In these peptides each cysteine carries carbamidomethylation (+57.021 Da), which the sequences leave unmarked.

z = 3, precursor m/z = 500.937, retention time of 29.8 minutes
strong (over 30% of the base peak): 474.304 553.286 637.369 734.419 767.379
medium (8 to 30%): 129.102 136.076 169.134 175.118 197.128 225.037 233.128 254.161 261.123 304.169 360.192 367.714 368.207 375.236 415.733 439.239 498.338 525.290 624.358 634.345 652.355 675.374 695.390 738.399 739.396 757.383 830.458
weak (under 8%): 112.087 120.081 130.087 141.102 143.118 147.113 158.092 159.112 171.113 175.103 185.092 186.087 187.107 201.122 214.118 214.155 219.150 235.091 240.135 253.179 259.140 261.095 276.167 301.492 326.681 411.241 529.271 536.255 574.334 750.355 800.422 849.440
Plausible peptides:
* RPNANVDPYVVTR | very strong
Modified residues: none
Matched intensity: 70%
Cleavages seen: 11 of 12
Neutral mass: 1499.789 Da
Order not shown by the fragments: R1-P2
Matched peaks: immonium R-NH3 (112.09), immonium Y (136.08), y1-NH3 (158.09), y1 (175.12), int. NA (186.09), int. VT (201.12), int. NV (214.12), int. PY-CO (233.13), b2 (254.16), y2-NH3 (259.14), int. PY (261.12), y2 (276.17), b6^2 (326.68), int. PYV (360.19), y6^2 (367.71), b3 (368.21), y3 (375.24), b4 (439.24), y4 (474.30), a5 (525.29), b5-NH3 (536.26), b5 (553.29), a6 (624.36), b6-H2O (634.35), y5 (637.37), b6 (652.36), y6 (734.42), b7-NH3 (750.36), b7 (767.38), y7 (849.44)

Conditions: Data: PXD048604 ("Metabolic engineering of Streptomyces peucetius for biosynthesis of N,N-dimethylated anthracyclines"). Sampled organism(s): Streptomyces peucetius subsp. caesius. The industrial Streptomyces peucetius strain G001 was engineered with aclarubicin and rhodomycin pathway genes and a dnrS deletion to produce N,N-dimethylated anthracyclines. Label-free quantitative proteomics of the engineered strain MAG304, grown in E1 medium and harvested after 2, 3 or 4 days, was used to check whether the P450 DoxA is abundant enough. The proteins underwent trypsin digestion. Note that the data were acquired on Q Exactive HF with HCD fragmentation.